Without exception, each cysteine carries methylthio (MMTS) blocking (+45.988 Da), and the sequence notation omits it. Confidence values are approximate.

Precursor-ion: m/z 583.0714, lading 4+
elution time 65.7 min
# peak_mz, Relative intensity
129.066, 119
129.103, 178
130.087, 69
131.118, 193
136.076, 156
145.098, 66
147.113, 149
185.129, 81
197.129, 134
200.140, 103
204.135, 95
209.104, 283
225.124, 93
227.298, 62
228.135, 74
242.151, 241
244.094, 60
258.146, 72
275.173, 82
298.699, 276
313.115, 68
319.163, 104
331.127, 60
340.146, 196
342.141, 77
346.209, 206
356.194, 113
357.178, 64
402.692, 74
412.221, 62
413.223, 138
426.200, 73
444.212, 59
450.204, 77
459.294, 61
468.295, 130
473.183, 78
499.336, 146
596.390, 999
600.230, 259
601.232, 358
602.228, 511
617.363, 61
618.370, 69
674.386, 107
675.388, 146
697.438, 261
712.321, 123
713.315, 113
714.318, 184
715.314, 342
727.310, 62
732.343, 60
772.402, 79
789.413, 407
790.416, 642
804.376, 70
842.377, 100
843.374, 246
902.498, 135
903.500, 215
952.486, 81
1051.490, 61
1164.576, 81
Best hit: LQNLAGQHSDVLENLTPPVRK
Confidence: 90%
Lower-ranked matches: none
Modified residues: none; Formula: C101H169N31O32; Precursor mass error: +0.6 ppm; Bond coverage: 6 of 20; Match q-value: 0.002; Measured neutral mass: 2328.256 Da
Peak assignments: 147.113: y1 | 499.336: y4 | 596.390: y5 | 298.699: y5++ | 697.438: y6 | 242.151: b2 | 356.194: b3 | 129.103: y1-H2O | 130.087: y1-NH3 | 225.124: b2-NH3 | 357.178: internal LEN

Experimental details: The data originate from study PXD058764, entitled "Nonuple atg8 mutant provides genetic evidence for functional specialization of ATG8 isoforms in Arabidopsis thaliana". The sample was sourced from Arabidopsis thaliana. Conditions of this sample: strain: Col-0; material: seedlings, 7-day-old; extract: streptavidin pull-down of biotinylated proteins, on-bead trypsin digest. Proteolysis was carried out with trypsin. The instrument in this experiment was Orbitrap Exploris 480; ions were fragmented by HCD.